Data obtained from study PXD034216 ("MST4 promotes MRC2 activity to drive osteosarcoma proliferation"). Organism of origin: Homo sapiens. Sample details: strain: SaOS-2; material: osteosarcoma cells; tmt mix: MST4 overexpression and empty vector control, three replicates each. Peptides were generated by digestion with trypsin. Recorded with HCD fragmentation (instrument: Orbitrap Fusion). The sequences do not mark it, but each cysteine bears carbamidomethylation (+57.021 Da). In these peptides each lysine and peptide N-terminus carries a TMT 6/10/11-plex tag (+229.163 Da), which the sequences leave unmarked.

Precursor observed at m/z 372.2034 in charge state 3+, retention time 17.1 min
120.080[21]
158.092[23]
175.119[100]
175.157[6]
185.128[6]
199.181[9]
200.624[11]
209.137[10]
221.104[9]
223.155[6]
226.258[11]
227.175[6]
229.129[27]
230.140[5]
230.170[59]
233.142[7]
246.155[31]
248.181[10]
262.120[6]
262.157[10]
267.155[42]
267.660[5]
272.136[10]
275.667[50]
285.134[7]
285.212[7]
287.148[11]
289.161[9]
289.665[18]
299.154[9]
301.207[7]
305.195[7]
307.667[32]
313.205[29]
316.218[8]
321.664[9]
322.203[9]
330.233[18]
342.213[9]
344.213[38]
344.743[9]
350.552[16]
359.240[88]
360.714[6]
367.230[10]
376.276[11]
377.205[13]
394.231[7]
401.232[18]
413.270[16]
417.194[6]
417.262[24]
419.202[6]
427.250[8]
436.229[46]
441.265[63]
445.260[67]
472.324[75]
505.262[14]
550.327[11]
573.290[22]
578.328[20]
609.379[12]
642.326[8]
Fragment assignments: 175.119 [y1 +R] | 289.161 [y2 +N] | 436.229 [y3 +F] | 573.290 [y4 +H] | 287.148 [y4++] | 344.213 [b1 +N] | 445.260 [b2 +T] | 158.092 [y1-NH3] | 272.136 [y2-NH3] | 419.202 [y3-NH3] | 427.250 [b2-H2O] | 316.218 [a1] | 417.262 [a2] | 120.080 [F immonium] | 230.170 [whole tag]
Possible identities:
1. NTPHFNR (confidence 0.99)
Modifications: only the fixed ones; Share of listed intensity explained: 35%; Protein match: Ribosomal RNA processing protein 1 homolog B (RRP1B, Q14684)